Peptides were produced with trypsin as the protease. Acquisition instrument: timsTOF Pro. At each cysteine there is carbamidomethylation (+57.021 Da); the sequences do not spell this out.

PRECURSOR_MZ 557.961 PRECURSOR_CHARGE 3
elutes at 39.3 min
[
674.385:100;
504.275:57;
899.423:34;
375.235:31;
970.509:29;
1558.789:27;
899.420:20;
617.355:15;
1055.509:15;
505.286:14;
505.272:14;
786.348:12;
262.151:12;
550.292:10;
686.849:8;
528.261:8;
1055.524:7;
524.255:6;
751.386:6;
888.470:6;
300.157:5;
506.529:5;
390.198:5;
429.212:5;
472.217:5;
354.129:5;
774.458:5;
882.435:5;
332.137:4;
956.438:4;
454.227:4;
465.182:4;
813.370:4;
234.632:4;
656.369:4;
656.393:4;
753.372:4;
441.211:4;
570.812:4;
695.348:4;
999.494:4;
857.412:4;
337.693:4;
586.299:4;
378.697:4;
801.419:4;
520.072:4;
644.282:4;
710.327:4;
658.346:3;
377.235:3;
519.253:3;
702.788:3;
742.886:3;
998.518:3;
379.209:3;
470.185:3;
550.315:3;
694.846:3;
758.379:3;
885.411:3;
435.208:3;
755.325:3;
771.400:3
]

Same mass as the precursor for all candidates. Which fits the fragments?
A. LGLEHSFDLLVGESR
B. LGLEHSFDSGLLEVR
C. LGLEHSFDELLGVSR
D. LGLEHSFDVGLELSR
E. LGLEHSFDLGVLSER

Answer: D (LGLEHSFDVGLELSR).

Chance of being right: 99%
Fragment annotation:
- 262.151: y2
- 300.157: internal-GLE
- 337.693: y6²⁺
- 375.235: y3
- 441.211: b8-H2O²⁺
- 504.275: y4
- 519.253: b10-H2O²⁺
- 528.261: b10²⁺
- 550.292: b5
- 617.355: y5
- 656.369: y6-H2O
- 674.385: y6
- 694.846: y12²⁺
- 695.348: y12²⁺+i
- 742.886: y13-NH3²⁺
- 751.386: y13²⁺
- 888.470: y8
- 899.423: b8
- 1055.509: b10
- 1558.789: y14